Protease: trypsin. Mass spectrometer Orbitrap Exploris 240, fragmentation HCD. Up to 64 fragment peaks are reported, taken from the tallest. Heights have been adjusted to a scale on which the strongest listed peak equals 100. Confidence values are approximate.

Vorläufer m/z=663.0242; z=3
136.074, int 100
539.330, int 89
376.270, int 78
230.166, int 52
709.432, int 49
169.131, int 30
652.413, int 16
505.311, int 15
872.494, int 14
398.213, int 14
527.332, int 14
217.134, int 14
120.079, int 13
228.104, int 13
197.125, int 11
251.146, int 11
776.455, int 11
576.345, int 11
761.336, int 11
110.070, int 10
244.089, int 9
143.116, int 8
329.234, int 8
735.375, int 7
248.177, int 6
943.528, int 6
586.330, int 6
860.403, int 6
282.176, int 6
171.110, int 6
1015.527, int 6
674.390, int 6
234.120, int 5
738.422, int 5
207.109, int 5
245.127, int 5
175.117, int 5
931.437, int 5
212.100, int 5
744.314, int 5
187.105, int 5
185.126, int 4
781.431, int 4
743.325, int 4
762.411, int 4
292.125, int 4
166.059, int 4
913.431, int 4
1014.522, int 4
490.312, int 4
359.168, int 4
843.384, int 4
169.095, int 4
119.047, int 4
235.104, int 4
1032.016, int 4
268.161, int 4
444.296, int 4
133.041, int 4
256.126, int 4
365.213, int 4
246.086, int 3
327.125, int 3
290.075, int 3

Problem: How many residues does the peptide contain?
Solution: Number of residues: 16.

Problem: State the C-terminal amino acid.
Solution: K, lysine.

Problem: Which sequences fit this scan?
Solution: LMNETTAVALAYGIYK(+229.16)
Certainty: very high
Could also be: none

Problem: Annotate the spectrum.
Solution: 136.074 -> imm. Y | 143.116 -> int. AV-CO | 171.110 -> int. AV | 185.126 -> int. AL | 207.109 -> int. AY-CO | 217.134 -> a2 | 230.166 -> intact tag | 235.104 -> int. AY | 244.089 -> int. NE | 245.127 -> b2 | 246.086 -> int. MN | 292.125 -> int. AYG | 359.168 -> b3 | 376.270 -> y1 | 539.330 -> y2 | 652.413 -> y3 | 709.432 -> y4 | 743.325 -> b7-H2O | 744.314 -> b7-NH3 | 761.336 -> b7 | 843.384 -> b8-NH3 | 860.403 -> b8 | 872.494 -> y5 | 913.431 -> b9-H2O | 931.437 -> b9 | 943.528 -> y6

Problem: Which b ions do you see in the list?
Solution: b2, b3, b7, b8 and b9.

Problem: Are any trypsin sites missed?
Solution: The peptide contains none.

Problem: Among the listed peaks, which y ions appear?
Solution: y1, y2, y3, y4, y5 and y6.

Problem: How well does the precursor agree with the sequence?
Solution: The mass error is -9.6 ppm, as the calculated m/z is 663.0306.